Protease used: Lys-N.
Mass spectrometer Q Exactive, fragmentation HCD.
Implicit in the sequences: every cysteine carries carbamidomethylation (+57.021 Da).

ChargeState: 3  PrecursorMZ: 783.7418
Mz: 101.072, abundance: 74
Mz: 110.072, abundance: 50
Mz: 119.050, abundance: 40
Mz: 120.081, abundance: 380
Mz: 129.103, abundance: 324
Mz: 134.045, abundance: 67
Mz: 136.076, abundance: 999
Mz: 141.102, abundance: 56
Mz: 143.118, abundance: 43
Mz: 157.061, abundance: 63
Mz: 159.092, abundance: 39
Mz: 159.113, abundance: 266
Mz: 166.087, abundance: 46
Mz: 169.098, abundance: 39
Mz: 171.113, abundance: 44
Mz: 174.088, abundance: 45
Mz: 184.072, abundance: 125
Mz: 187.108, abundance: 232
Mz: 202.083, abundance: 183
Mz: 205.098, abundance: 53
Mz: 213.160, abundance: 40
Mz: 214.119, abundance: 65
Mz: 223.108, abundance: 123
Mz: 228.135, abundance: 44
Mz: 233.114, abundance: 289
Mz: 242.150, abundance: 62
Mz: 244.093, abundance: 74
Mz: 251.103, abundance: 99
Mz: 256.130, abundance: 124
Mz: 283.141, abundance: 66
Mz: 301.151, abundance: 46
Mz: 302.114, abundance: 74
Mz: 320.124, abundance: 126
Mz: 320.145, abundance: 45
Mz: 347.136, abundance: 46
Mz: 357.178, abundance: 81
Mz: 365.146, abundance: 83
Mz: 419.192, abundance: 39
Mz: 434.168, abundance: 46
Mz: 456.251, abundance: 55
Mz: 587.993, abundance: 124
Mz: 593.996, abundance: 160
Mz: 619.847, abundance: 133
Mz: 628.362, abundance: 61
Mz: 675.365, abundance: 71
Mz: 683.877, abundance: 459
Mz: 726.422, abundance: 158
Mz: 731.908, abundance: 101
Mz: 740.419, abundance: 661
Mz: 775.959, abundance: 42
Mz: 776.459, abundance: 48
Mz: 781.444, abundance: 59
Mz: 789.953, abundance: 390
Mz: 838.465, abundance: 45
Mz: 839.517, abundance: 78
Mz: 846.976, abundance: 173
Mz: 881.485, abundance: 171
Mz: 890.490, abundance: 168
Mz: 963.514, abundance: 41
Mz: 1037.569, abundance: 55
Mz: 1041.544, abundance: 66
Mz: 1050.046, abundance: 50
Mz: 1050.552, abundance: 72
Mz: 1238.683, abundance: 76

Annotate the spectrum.
immonium Y = 136.076; b13^2 = 740.419; b12^2 = 683.877; b14^2 = 789.953; y2 = 233.114; int SV-28 = 159.113; int SV = 187.108; int NS = 202.083; b15^2 = 846.976; b16-18^2 = 881.485; b16^2 = 890.490; b11^2 = 619.847; int NS-18 = 184.072; int SY-28 = 223.108; b13-17^2 = 731.908; int SY = 251.103; int NSY = 365.146; int LDQ = 357.178; b7 = 839.517; b11 = 1238.683; int DQ = 244.093; immonium Q = 101.072; b19-18^2 M+1 = 1050.552; b12-17^2 = 675.365; y1 = 134.045; int VNS-18 = 283.141; int VN = 214.119; int QL = 242.150; b14-17^2 = 781.444; b19-18^2 = 1050.046; int NSY-18 = 347.136; int VNS = 301.151; int NS-28 = 174.088; b15-17^2 = 838.465; y3 = 320.145; int NL = 228.135; b17-17^2 = 963.514; int LV = 213.160; int SV-18 = 169.098

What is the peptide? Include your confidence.
* KNLDRLVGNLDQLVNSYSSVN[Deamidated], 0.98